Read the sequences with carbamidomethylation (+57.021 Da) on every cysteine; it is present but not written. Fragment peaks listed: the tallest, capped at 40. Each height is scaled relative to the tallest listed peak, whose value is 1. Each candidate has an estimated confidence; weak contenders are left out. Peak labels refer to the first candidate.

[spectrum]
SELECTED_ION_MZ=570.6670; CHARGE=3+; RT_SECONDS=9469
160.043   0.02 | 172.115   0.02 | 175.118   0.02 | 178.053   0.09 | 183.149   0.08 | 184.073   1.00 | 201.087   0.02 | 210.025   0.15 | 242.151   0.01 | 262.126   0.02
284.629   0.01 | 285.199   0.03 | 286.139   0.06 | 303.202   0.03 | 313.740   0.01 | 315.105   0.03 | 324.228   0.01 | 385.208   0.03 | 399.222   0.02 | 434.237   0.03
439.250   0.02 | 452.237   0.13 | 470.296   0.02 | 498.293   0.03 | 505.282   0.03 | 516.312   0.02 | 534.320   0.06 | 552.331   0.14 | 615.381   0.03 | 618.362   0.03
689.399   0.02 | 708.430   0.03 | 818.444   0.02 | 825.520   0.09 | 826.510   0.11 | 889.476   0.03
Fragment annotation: 286.139: b3; 303.202: y3; 399.222: b4; 434.237: y4; 470.296: a5; 498.293: b5; 505.282: y5; 618.362: y6; 689.399: y7; 708.430: b7; 818.444: y8; 889.476: y9
ID: LGDLVPLIAEALAMGVK (prob. 90%)
Modified residues: none
Chemical formula: C78H136N18O22S
Matched intensity: 14%
Bonds covered: 11 of 16
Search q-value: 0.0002

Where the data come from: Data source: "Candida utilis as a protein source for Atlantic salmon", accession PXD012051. The sample under study is from Salmo salar. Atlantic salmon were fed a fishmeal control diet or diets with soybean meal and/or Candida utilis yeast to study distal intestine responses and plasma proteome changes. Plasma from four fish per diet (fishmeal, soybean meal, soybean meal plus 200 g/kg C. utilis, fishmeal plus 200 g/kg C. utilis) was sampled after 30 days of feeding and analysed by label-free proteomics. Sample details: material: blood plasma. The proteins were cleaved with trypsin. Acquired on Q Exactive.